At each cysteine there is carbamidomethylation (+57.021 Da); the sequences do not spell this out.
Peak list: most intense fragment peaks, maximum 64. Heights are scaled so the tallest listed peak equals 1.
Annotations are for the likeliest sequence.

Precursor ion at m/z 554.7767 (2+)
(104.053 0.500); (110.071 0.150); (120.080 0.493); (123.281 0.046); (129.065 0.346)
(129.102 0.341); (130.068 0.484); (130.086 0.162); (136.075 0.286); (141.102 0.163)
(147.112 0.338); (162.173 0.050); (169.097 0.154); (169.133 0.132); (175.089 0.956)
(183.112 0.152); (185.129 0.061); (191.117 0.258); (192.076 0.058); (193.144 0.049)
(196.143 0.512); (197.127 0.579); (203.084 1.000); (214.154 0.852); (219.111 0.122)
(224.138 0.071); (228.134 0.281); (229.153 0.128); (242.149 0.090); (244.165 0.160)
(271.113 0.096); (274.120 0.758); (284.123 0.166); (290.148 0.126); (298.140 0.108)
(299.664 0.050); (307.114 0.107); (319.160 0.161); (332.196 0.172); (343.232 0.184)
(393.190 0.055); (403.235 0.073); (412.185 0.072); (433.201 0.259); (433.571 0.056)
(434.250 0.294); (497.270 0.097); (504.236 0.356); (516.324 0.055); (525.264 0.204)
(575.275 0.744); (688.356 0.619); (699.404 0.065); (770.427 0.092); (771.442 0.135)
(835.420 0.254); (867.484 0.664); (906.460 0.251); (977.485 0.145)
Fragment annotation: y1+ at 147.112, y3+ at 319.160, y4+ at 433.201, y5+ at 504.236, y6+ at 575.275, y7+ at 688.356, y8+ at 835.420, y9+ at 906.460, y10+ at 977.485, b2+ at 203.084, b3+ at 274.120, y1-H2O+ at 129.102, y1-NH3+ at 130.086, a2+ at 175.089, int. LA at 185.129, int. AF-CO at 191.117, int. AF at 219.111, int. AAF at 290.148, int. AFL at 332.196, immonium M at 104.053, immonium F at 120.080
Possible identities:
#1 MAAFLAANGDK (99%)
Modified residues: none
Explained intensity: 52%

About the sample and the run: The digest was prepared with trypsin. Which instrument? Q Exactive. Multiply charged fragments may be listed at their singly charged m/z, since the data were charge-deconvoluted.